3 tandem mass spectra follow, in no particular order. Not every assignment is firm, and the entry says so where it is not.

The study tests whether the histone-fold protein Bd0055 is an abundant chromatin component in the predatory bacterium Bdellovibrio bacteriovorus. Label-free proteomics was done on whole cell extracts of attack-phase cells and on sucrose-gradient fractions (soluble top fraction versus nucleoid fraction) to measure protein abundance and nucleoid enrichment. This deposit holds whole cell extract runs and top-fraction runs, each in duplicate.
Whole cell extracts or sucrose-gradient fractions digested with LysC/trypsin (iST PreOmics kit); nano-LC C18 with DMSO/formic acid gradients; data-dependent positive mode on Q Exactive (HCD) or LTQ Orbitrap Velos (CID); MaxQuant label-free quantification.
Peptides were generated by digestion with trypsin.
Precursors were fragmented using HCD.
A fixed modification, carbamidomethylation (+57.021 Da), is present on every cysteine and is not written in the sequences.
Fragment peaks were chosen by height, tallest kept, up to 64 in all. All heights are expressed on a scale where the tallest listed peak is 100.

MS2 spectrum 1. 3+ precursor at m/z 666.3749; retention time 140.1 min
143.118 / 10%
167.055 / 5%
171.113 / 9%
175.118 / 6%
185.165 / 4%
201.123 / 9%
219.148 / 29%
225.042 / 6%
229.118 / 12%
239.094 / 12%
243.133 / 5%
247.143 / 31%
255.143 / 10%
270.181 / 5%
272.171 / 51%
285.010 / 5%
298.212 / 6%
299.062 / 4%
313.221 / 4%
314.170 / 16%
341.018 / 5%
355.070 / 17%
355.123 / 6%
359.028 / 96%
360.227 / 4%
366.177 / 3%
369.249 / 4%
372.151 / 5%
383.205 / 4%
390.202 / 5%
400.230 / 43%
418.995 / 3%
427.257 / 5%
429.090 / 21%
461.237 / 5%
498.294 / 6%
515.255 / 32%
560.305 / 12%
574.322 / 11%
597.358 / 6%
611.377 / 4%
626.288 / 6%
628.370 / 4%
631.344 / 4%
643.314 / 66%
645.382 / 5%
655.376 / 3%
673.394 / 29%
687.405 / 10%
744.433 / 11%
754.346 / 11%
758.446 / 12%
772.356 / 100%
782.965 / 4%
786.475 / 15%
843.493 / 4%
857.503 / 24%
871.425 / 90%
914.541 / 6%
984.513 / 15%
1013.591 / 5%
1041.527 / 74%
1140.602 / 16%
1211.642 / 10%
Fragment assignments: y1+ +R (175.12); y2+ +P (272.17); y3+ +Q (400.23); y4+ +D (515.26); y5+ +Q (643.31); y6+ +E (772.36); y7+ +V (871.43); y8+ +I (984.51); y9+ +G (1041.53); y10+ +V (1140.60); y11+ +A (1211.64); b2+ +VF (247.14); b3+ +L (360.23); b5+ +EA (560.31); b6+ +L (673.39); b7+ +L (786.48); b8+ +A (857.50); b10+ +VG (1013.59); y2-NH3+ (255.14); y3-NH3+ (383.21); y5-NH3+ (626.29); y6-H2O+ (754.35); b6-H2O+ (655.38); a2+ (219.15); internal AV-CO (143.12); internal AV (171.11); internal VE-CO (201.12); internal VE (229.12); internal LE (243.13); internal VGI (270.18); internal ALL (298.21); internal LEA (314.17); internal ALLA (369.25); internal QDQ (372.15); internal FLE (390.20); internal LEAL (427.26); internal FLEA (461.24)
Possible peptides:
- VFLEALLAVGIVEQDQPR, 0.99
Source protein: UDP-3-O-acyl-N-acetylglucosamine deacetylase (lpxC, Q6MKC0)

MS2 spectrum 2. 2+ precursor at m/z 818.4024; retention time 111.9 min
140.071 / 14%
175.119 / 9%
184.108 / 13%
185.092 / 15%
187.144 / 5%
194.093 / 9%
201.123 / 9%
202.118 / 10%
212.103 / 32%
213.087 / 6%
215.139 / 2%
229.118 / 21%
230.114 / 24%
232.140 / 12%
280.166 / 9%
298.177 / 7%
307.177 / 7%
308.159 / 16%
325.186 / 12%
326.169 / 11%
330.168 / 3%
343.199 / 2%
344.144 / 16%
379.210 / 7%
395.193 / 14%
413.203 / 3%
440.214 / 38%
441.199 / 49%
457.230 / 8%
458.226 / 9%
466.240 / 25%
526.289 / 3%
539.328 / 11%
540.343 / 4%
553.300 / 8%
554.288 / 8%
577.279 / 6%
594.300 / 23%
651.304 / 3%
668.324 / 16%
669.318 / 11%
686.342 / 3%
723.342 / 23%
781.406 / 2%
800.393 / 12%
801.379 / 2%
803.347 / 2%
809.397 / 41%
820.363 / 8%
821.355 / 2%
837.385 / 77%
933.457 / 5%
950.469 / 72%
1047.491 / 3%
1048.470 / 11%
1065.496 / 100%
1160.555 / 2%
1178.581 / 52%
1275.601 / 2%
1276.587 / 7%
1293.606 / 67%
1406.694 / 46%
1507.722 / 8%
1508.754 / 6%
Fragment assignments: y1+ +R (175.12); y2+ +G (232.14); y3+ +F (379.21); y4+ +S (466.24); y5+ +Q (594.30); y6+ +E (723.34); y7+ +N (837.39); y8+ +I (950.47); y9+ +D (1065.50); y10+ +L (1178.58); y11+ +D (1293.61); y12+ +I (1406.69); b2+ +QT (230.11); b3+ +I (343.20); b4+ +D (458.23); b6+ +LD (686.34); y5-NH3+ (577.28); y7-NH3+ (820.36); y9-H2O+ (1047.49); y9-NH3+ (1048.47); y11-H2O+ (1275.60); y11-NH3+ (1276.59); b2-H2O+ (212.10); b2-NH3+ (213.09); b3-H2O+ (325.19); b3-NH3+ (326.17); b4-H2O+ (440.21); b4-NH3+ (441.20); b5-H2O+ (553.30); b5-NH3+ (554.29); b6-H2O+ (668.32); b7-H2O+ (781.41); a2+ (202.12); p-H2O++ (809.40); internal TI-CO (187.14); internal ID-CO (201.12); internal TI (215.14); internal ID (229.12); internal TID (330.17); internal DLD (344.14); internal IDLD (457.23)
Possible peptides:
- QTIDLDINEQSFGR, 0.40
- QTLDLDINEQSFGR, 0.40
- QTIDIDINEQSFGR, 0.15

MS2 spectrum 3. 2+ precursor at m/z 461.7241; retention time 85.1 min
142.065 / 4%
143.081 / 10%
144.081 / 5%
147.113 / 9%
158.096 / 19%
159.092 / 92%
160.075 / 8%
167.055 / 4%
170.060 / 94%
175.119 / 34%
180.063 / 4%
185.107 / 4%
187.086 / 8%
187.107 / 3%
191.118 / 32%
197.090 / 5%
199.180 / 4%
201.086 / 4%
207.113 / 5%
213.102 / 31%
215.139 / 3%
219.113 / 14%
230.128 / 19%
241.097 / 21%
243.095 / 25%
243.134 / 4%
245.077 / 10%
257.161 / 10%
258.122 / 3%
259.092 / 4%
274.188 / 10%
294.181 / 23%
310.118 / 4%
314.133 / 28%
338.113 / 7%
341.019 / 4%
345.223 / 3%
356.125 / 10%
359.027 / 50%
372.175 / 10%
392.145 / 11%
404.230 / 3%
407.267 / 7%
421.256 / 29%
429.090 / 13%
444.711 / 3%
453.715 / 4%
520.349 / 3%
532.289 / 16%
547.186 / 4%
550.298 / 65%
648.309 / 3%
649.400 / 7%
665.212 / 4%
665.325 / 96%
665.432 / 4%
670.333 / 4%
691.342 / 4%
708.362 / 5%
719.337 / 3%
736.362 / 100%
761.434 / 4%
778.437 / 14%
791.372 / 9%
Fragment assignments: y1+ +R (175.12); y2+ +V (274.19); y3+ +F (421.26); y4+ +E (550.30); y5+ +D (665.33); y6+ +A (736.36); b2+ +WA (258.12); y2-NH3+ (257.16); y3-NH3+ (404.23); y4-H2O+ (532.29); y6-NH3+ (719.34); a2+ (230.13); internal DE (245.08); internal DEF (392.15); imm W (159.09)
Possible peptides:
- WADEFVR, 0.99
Source protein: UDP-3-O-acyl-N-acetylglucosamine deacetylase (lpxC, Q6MKC0)